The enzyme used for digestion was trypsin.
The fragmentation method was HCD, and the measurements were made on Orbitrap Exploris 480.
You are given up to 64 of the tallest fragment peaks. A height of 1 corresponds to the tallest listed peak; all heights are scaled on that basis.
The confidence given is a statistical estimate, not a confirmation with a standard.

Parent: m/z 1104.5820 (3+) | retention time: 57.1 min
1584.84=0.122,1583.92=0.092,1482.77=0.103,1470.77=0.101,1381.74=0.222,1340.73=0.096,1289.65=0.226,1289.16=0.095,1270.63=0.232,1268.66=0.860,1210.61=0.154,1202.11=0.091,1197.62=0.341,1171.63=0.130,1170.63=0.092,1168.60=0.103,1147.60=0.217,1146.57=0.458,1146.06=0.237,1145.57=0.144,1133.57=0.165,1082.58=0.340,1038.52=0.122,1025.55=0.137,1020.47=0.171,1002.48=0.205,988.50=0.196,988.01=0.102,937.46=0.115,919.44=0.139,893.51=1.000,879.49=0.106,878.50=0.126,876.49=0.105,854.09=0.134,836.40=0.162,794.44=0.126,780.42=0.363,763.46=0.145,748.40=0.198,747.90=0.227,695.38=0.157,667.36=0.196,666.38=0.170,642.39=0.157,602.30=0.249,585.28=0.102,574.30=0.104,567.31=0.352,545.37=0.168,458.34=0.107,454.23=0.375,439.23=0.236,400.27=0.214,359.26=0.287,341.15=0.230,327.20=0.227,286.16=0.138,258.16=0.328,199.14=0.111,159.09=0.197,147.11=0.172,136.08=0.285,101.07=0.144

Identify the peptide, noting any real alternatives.
VVQPDQIIPGVANYYATTIADGFDFASVLVK - firm

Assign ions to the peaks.
101.07 (imm Q), 136.08 (imm Y), 147.11 (y1), 199.14 (b2), 327.20 (b3), 341.15 (int. QPD), 359.26 (y3), 439.23 (int. PGVAN), 454.23 (int. PDQI), 458.34 (y4), 545.37 (y5), 567.31 (int. PDQII), 602.30 (int. PGVANY), 763.46 (y7), 780.42 (b7), 876.49 (b8-NH3), 878.50 (y8), 893.51 (b8), 1025.55 (y9), 1082.58 (y10), 1197.62 (y11), 1268.66 (y12), 1381.74 (y13), 1482.77 (y14)

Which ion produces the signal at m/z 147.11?
Identity of m/z 147.11: y1 - the last residue (K), charge 1+.

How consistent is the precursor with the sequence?
Error +3.5 ppm vs. calculated m/z 1104.5781.

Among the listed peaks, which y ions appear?
y1, y3, y4, y5, y7, y8, y9, y10, y11, y12, y13 and y14.